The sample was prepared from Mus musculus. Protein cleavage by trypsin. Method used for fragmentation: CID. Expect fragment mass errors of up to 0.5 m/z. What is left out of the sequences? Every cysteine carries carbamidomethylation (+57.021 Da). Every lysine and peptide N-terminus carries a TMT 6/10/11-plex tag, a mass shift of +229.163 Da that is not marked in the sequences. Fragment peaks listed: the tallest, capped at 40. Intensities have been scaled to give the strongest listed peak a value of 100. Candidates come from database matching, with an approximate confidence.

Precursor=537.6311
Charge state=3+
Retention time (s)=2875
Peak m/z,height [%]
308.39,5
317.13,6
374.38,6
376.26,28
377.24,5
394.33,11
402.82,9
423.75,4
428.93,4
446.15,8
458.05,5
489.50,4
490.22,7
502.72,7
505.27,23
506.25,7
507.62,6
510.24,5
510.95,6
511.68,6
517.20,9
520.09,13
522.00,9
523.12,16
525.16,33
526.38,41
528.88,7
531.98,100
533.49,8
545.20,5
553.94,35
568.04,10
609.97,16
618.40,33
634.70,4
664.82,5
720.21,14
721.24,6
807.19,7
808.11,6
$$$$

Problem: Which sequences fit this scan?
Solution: YDVLSGNQEK
Estimated confidence: 99%

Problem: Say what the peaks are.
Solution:
- y1, 376.26
- y1 iso1, 377.24
- y5++, 402.82
- y6++, 446.15
- y7++, 502.72
- y2, 505.27
- y2 iso1, 506.25
- b8++, 553.94
- y9++, 609.97
- b9++, 618.40
- b4, 720.21
- b4 iso1, 721.24

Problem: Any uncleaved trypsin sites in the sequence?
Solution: The peptide contains none.

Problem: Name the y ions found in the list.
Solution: y1, y2, y5, y6, y7 and y9.